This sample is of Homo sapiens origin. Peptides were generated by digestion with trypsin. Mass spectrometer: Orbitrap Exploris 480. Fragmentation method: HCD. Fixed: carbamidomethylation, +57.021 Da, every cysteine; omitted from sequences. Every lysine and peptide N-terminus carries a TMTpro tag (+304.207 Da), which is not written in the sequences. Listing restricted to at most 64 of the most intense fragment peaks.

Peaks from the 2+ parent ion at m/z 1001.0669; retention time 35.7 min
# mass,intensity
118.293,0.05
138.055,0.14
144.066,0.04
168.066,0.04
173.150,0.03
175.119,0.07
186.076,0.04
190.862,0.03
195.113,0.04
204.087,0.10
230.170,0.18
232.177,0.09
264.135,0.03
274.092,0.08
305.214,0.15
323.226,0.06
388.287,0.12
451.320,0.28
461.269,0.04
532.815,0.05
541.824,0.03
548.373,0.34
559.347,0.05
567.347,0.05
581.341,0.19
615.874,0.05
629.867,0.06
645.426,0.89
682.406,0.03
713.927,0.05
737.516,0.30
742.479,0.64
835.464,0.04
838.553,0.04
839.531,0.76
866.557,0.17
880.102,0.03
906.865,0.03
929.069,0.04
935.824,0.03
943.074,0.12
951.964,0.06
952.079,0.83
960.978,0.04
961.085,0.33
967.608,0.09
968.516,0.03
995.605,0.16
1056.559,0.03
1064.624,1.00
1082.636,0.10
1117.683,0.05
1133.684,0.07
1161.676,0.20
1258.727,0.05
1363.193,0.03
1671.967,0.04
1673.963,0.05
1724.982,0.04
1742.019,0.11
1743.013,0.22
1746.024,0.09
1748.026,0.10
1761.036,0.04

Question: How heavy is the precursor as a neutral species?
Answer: First m/z − 1.00728, then × 2: 2000.119 Da.

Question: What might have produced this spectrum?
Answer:
1. KEES[Phospho]PPPPK, 99%

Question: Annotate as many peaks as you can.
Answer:
451.320  y1+
548.373  y2+
645.426  y3+
742.479  y4+
839.531  y5+
737.516  b1+
866.557  b2+
995.605  b3+
1064.624  b4-H3PO4+
532.815  b4-H3PO4++
1161.676  b5-H3PO4+
581.341  b5-H3PO4++
1258.727  b6-H3PO4+
629.867  b6-H3PO4++
967.608  a3+
952.079  prec-H3PO4++
195.113  PP internal
305.214  whole tag